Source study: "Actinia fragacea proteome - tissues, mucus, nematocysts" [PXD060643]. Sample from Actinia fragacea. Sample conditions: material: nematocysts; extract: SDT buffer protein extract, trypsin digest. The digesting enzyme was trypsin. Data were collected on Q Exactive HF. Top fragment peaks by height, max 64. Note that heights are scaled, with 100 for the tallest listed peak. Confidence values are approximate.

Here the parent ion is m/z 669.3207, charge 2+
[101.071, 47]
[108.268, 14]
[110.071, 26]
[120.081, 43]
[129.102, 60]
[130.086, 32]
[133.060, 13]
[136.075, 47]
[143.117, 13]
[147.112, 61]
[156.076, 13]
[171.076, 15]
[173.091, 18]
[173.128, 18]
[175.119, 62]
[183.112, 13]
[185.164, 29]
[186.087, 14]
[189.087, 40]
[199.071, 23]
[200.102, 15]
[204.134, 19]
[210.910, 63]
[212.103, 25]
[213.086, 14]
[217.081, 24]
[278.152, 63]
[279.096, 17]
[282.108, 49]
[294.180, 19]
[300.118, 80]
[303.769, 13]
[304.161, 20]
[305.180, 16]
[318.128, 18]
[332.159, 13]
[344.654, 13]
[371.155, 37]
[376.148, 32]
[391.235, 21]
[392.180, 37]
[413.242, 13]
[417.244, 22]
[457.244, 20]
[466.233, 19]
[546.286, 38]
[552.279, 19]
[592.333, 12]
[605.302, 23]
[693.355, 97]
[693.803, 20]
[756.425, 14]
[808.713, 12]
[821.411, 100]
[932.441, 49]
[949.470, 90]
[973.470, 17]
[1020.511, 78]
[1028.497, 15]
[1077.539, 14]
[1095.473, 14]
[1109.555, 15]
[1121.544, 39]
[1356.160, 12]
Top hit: DTTAQQFELER - 0.99
Modified residues: none | Monoisotopic mass: 1336.6259 Da | Matched intensity: 50% | Cleavages seen: 9 of 10 | Residues the ladder does not order: D1-T2
Peak identities: 101.071 is Imm-Q | 120.081 is Imm-F | 173.091 is internal-TA | 175.119 is y1 | 189.087 is a2 | 199.071 is b2-H2O | 200.102 is internal-AQ | 217.081 is b2 | 300.118 is b3-H2O | 304.161 is y2 | 318.128 is b3 | 371.155 is b4-H2O | 417.244 is y3 | 466.233 is y7-H2O++ | 546.286 is y4 | 552.279 is y9-H2O++ | 693.355 is y5 | 821.411 is y6 | 932.441 is y7-NH3 | 949.470 is y7 | 1020.511 is y8 | 1121.544 is y9